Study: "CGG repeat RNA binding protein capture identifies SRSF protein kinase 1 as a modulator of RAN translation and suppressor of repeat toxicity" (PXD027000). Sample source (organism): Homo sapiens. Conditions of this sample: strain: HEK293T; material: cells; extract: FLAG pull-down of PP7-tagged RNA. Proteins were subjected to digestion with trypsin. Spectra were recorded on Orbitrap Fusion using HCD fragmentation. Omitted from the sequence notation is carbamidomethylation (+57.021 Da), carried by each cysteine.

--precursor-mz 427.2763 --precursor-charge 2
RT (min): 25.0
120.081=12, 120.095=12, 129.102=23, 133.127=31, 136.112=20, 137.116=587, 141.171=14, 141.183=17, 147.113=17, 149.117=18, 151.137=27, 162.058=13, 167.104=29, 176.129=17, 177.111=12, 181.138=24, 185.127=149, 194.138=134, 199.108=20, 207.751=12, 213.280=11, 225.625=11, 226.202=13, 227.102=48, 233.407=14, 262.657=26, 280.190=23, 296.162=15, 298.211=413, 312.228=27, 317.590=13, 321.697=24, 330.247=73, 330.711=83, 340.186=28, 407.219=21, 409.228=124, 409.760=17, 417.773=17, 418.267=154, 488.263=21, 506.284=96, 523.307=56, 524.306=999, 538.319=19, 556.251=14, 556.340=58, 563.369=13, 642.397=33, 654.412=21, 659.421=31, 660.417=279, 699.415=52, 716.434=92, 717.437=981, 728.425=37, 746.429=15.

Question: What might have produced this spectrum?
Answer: K(+8.01)GK(+8.01)PELR(+10.01), very high

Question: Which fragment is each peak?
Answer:
* 185.127 = y1
* 298.211 = y2
* 524.306 = y4
* 262.657 = y4 2+
* 660.417 = y5
* 330.711 = y5 2+
* 717.437 = y6
* 194.138 = b2
* 330.247 = b3
* 556.340 = b5
* 176.129 = b2-H2O
* 177.111 = b2-NH3
* 418.267 = prec-H2O 2+
* 199.108 = internal-PE-CO
* 227.102 = internal-PE
* 340.186 = internal-PEL

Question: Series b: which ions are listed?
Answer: b2, b3 and b5.

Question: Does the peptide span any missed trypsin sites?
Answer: Count: 0.